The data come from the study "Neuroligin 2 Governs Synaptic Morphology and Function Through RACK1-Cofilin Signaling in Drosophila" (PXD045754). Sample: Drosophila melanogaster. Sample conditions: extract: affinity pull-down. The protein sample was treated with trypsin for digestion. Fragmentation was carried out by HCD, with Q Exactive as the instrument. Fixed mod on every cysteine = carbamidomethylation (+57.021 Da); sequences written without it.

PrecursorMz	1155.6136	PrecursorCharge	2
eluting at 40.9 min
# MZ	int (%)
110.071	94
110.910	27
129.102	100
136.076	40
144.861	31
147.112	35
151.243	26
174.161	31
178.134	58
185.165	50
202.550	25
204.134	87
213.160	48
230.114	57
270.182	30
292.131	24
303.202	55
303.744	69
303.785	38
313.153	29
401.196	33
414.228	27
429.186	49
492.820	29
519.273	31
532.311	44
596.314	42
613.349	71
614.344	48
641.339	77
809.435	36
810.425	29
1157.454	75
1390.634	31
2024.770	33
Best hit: LVGYAHPAPTNVGTTEGITQVGK
P(correct): 0.90
Not ruled out: n/a
Mods: none; Chemical formula: C102H164N28O33; Calculated monoisotopic mass: 2309.2016 Da; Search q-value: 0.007; Protein match: Elongation factor Ts, mitochondrial (mEFTs, Q9VJC7); Protein's organism: Drosophila melanogaster
Labelled peaks: 147.112 [y1+]; 204.134 [y2+]; 303.202 [y3+]; 532.311 [y5+]; 213.160 [b2+]; 270.182 [b3+]; 641.339 [b6+]; 809.435 [b8+]; 129.102 [y1-H2O+]; 414.228 [y4-NH3+]; 185.165 [a2+]; 613.349 [a6+]; 292.131 [internal GYA]; 313.153 [internal PTN]; 429.186 [internal GYAH]; 110.071 [imm. H]; 136.076 [imm. Y]